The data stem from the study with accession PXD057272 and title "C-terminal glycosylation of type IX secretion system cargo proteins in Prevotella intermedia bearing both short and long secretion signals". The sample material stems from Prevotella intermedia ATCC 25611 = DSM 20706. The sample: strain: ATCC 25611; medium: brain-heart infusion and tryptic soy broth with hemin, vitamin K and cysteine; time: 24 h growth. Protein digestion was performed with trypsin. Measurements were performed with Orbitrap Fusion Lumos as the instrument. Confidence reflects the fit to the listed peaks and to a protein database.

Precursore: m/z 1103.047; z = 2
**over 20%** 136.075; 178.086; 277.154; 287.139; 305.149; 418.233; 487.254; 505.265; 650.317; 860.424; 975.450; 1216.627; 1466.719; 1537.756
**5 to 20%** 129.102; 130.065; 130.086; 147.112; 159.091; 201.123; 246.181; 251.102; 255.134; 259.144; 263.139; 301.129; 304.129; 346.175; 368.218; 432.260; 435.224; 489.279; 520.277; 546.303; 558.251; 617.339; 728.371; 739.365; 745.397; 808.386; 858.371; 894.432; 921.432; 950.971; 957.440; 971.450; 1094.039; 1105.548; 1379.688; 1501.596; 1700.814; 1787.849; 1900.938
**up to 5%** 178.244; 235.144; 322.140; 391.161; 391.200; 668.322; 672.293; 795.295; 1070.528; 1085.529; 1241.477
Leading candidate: [Acetyl]-YVLSYASYIKDDQAGGWVK (confidence 90%)
PTMs: acetylation on the N-terminus
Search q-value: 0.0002
Protein's organism: Prevotella intermedia
Neutral mass: 2204.079 Da
Assigned peaks:
ion	m/z
y1-H2O	129.102
y1-NH3	130.086
Imm-Y	136.075
y1	147.112
Imm-W	159.091
a1	178.086
int. LS	201.123
y2	246.181
int. SY	251.102
a2	277.154
b2-H2O	287.139
int. GGW	301.129
int. SYA-H2O	304.129
b2	305.149
int. SYA	322.140
b3	418.233
y3	432.260
int. LSYA	435.224
b4-H2O	487.254
y4	489.279
b4	505.265
int. YIKD	520.277
y5	546.303
y6	617.339
b5-H2O	650.317
b5	668.322
y7-NH3	728.371
b6	739.365
y7	745.397
b7-H2O	808.386
y8	860.424
y16^2+	894.432
y17^2+	950.971
y9-H2O	957.440
b8-H2O	971.450
y9	975.450
y10-H2O	1085.529
p-H2O^2+	1094.039
y11	1216.627
y12	1379.688
y13	1466.719
y14	1537.756
y15	1700.814
y16	1787.849
y17	1900.938